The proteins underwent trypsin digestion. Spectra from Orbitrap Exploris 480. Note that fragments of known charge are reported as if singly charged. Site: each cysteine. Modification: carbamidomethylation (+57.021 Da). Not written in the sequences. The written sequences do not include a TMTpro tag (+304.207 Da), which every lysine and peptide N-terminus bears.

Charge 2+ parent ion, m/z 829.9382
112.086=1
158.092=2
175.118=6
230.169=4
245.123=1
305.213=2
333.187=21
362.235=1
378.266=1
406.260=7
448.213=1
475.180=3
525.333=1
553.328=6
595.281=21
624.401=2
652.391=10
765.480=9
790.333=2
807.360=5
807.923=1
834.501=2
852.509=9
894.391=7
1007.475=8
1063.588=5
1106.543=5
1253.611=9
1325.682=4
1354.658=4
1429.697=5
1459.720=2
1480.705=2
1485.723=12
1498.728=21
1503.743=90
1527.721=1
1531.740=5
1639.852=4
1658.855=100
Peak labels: y_1 at 175.118 | y_3 at 333.187 | y_4 at 448.213 | y_5 at 595.281 | y_7 at 807.360 | y_8 at 894.391 | y_9 at 1007.475 | y_10 at 1106.543 | y_11 at 1253.611 | b_1 at 406.260 | b_2 at 553.328 | b_3 at 652.391 | b_4 at 765.480 | b_5 at 852.509 | y_1-NH3 at 158.092 | y_2-NH3 at 245.123 | y_7-NH3 at 790.333 | b_5-H2O at 834.501 | a_1 at 378.266 | a_2 at 525.333 | a_3 at 624.401 | precursor at 1658.855 | internal-PDFD at 475.180 | immonium R-NH3 at 112.086 | cleaved tag at 305.213
Candidate sequences:
- TFVLSPDFDASR, probability 0.99
Elemental formula: C69[13C]7H116N16[15N]2O23
Calculated mass: 1657.8636 Da
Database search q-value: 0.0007